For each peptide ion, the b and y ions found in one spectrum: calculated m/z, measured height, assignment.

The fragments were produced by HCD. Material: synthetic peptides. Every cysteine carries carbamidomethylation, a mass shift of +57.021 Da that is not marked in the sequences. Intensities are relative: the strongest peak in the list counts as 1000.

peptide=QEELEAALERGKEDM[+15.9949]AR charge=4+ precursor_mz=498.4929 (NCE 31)
(822.38;20) y7;
(802.91;60) y14^2+;
(746.36;440) y13^2+;
(700.31;10) b6;
(681.84;1000) y12^2+;
(646.32;940) y11^2+;
(637.26;60) y5;
(629.28;30) b5;
(610.81;940) y10^2+;
(554.26;480) y9^2+;
(535.61;200) y14^3+;
(508.22;100) y4;
(500.24;30) b4;
(497.91;250) y13^3+;
(489.74;360) y8^2+;
(454.90;820) y12^3+;
(431.22;420) y11^3+;
(407.54;230) y10^3+;
(393.19;140) y3;
(387.15;60) b3;
(369.85;30) y9^3+;
(326.83;30) y8^3+;
(258.11;70) b2;
(246.16;60) y2;
(175.12;50) y1

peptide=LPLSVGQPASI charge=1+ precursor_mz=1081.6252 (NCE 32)
(968.54;110) y10;
(950.53;60) b10;
(863.50;100) b9;
(792.46;30) b8;
(758.40;60) y8;
(695.41;720) b7;
(671.37;40) y7;
(567.35;150) b6;
(515.28;80) y5;
(510.33;270) b5;
(411.26;360) b4;
(387.22;1000) y4;
(324.23;220) b3;
(290.17;50) y3;
(219.13;120) y2;
(211.14;420) b2

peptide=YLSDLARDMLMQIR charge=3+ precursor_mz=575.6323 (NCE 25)
(781.41;130) y13^2+;
(724.87;1000) y12^2+;
(681.36;50) y11^2+;
(660.39;10) y5;
(623.84;50) y10^2+;
(567.30;30) y9^2+;
(547.30;30) y4;
(277.15;110) b2

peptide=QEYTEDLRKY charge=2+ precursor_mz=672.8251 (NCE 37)
(1216.58;100) y9;
(1087.54;500) y8;
(924.48;580) y7;
(823.43;330) y6;
(694.39;360) y5;
(582.29;40) b9^2+;
(579.36;1000) y4;
(544.27;20) y8^2+;
(466.28;110) y3;
(462.74;50) y7^2+;
(421.17;40) b3;
(310.18;100) y2;
(258.11;180) b2;
(182.08;50) y1

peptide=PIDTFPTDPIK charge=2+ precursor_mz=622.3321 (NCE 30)
(1146.60;220) y10;
(1097.55;20) b10;
(1033.52;1000) y9;
(918.49;260) y8;
(887.41;130) b8;
(817.45;240) y7;
(772.39;10) b7;
(670.38;780) y6;
(574.29;150) b5;
(573.32;30) y5;
(472.28;50) y4;
(427.22;210) b4;
(357.25;730) y3;
(326.17;510) b3;
(260.20;40) y2;
(211.14;450) b2;
(147.11;170) y1